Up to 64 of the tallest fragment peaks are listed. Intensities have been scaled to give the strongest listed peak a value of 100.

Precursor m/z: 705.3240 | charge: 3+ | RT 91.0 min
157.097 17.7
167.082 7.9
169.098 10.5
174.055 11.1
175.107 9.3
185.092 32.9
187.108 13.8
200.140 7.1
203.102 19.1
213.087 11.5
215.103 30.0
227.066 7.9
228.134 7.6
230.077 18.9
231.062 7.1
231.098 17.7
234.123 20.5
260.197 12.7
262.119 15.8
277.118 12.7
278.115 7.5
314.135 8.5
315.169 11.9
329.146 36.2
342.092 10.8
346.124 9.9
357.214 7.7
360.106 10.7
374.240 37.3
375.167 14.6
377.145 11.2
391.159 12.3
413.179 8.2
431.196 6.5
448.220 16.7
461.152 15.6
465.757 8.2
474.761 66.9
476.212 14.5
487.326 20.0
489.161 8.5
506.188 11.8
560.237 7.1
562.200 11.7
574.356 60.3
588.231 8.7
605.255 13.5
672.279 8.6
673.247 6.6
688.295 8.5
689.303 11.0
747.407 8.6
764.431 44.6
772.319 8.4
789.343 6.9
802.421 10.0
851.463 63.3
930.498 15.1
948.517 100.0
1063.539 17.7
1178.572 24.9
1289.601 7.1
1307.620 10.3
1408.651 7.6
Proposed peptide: VDNFETTEDDPSW[Trp->Kynurenin]SINIK 90%
Molecular formula: C91H136N22O36 | Intensity explained: 89% | Bonds covered: 15 of 17 | From protein: Vitellogenin (RvY_01073-1, A0A1D1UL42) | Taxon: Ramazzottius varieornatus | Precursor neutral mass: 2112.950 Da | Order not fixed by the main ion series: V1-D2, I17-K18
Labelled peaks: y2 260.20 | y3 374.24 | y4 487.33 | y5 574.36 | y6 764.43 | y7 851.46 | y8 948.52 | y8++ 474.76 | y9 1063.54 | y10 1178.57 | y11 1307.62 | y12 1408.65 | b2 215.10 | b3 329.15 | b4 476.21 | b5 605.26 | y3-NH3 357.21 | y6-NH3 747.41 | y8-H2O 930.50 | y8-H2O++ 465.76 | y11-H2O 1289.60 | b5-NH3 588.23 | b6-H2O 688.30 | b7-H2O 789.34 | a2 187.11 | a4 448.22 | internal-PS-CO 157.10 | internal-PS-H2O 167.08 | internal-TT-CO 175.11 | internal-PS 185.09 | internal-IN-CO 200.14 | internal-TT 203.10 | internal-DP 213.09 | internal-IN 228.13 | internal-DN 230.08 | internal-DD 231.06 | internal-ET 231.10 | internal-NF-CO 234.12 | internal-NF 262.12 | internal-FE 277.12 | internal-SW[Trp->Kynurenin] 278.12 | internal-SIN 315.17 | internal-EDD-H2O 342.09 | internal-TED 346.12 | internal-EDD 360.11 | internal-PSW[Trp->Kynurenin] 375.17 | internal-DNF 377.15 | internal-NFE 391.16 | internal-TEDD 461.15 | internal-DNFE 506.19

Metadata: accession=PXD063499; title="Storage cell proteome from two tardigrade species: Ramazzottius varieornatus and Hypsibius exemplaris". The study's record names Ramazzottius varieornatus and Hypsibius exemplaris. Sample conditions: material: storage cells; treatment: starved 48 h. Digestion: trypsin. These are HCD spectra acquired on Orbitrap Exploris 480.